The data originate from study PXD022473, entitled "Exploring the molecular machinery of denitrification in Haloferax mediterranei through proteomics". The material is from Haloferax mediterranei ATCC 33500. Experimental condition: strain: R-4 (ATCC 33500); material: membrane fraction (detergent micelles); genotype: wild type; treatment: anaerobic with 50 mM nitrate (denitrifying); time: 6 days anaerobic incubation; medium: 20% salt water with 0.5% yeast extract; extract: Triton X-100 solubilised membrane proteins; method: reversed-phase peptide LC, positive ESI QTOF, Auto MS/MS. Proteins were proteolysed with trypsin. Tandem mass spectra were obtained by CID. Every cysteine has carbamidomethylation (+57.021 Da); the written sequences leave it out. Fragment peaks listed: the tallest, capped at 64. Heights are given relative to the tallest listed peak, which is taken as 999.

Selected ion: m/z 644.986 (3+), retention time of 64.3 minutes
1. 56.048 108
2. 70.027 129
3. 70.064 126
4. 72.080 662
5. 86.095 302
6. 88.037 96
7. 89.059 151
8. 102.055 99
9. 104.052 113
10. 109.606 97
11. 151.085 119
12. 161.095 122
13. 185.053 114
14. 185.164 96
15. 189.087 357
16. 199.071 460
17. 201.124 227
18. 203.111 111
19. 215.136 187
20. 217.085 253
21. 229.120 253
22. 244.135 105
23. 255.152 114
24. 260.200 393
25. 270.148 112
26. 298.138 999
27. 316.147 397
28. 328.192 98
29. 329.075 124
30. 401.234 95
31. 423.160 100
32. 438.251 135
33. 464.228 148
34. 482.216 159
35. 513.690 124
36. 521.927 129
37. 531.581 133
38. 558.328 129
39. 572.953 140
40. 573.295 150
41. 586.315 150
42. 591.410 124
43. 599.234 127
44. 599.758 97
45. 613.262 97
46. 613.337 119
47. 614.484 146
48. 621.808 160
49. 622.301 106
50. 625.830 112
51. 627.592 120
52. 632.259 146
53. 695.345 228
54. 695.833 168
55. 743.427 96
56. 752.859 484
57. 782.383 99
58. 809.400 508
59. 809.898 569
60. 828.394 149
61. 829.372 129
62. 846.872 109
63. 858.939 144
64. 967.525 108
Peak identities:
260.200  y2+ +LK
743.427  y7+
967.525  y9+ +SH
621.808  y11++ +M[Oxidation]Q
695.345  y12++ +F
752.859  y13++ +D
809.400  y14++ +L
858.939  y15++ +V
217.085  b2+ +DT
316.147  b3+ +V
199.071  b2-H2O+
298.138  b3-H2O+
189.087  a2+
201.124  int TV
229.120  int LD
70.064  immonium P
72.080  immonium V
86.095  immonium L/I
102.055  immonium E
104.052  immonium M
809.898  y14++ iso1
Putative IDs:
  DTVLDFM[Oxidation]QSHPVASELK	very strong, 99%
Modified residues: oxidation on M7; Formula: C84H133N21O29S; From protein: Fe3+-hydroxamate ABC transporter substrate-binding protein (HFX_1529, I3R4S6); Protein positions: 332-348; Taxon: Haloferax mediterranei; Precursor neutral mass: 1931.936 Da; Order not fixed by the main ion series: D1-T2, M7-Q8, S9-H10, P11-E15, L16-K17